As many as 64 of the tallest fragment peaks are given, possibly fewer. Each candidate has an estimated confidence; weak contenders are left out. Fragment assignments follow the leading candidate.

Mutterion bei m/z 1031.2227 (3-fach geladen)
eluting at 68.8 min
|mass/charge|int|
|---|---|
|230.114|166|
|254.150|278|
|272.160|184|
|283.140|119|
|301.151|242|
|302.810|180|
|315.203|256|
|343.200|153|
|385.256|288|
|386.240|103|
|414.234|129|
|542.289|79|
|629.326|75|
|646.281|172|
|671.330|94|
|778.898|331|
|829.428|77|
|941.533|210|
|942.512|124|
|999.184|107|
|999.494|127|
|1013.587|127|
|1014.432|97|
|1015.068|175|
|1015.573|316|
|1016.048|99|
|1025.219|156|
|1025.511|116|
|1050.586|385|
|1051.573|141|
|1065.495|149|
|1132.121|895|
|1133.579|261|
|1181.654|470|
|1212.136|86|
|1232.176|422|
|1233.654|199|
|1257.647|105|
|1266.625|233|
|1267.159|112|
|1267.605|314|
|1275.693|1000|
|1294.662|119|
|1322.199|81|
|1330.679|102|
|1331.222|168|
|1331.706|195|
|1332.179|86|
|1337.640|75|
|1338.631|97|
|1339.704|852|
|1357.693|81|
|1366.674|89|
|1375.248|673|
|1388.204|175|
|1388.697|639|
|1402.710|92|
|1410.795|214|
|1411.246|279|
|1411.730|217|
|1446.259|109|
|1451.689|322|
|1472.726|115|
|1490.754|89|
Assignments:
941.533 → y19++
1015.068 → y20++
1050.586 → y21++
1132.121 → y22++
1181.654 → y23++
1232.176 → y24++
1275.693 → y25++
1339.704 → y26++
1375.248 → y27++
1446.259 → y29++
272.160 → b3+
343.200 → b4+
414.234 → b5+
542.289 → b6+
629.326 → b7+
1267.159 → y25-NH3++
1331.222 → y26-NH3++
254.150 → b3-H2O+
1257.647 → b26-H2O++
1357.693 → b28-H2O++
315.203 → a4+
386.240 → a5+
1025.219 → parent-H2O+++
230.114 → internal-SAA
301.151 → internal-SAAA
1015.573 → y20++ isotope
Putative IDs:
1. LSAAAQSTVYAFSARPLTGGEPVSLGSLRGK (confidence 90%)
Theoretical neutral mass: 3090.6462 Da
Error: +0.0 ppm
Bond coverage: 11 of 30
Organism: Mus musculus
Observed mass: 3090.646 Da

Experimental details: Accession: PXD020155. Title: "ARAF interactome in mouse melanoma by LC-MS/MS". The sample was sourced from Mus musculus. Sample details: strain: NRAS-mutated mouse melanoma cells; material: cultured melanoma cells; medium: HAM F-12 with 10% fetal bovine serum; extract: anti-ARAF immunoprecipitation, on-bead tryptic digest. The protein sample was treated with trypsin for digestion. How were the spectra acquired? On Q Exactive HF-X, using HCD.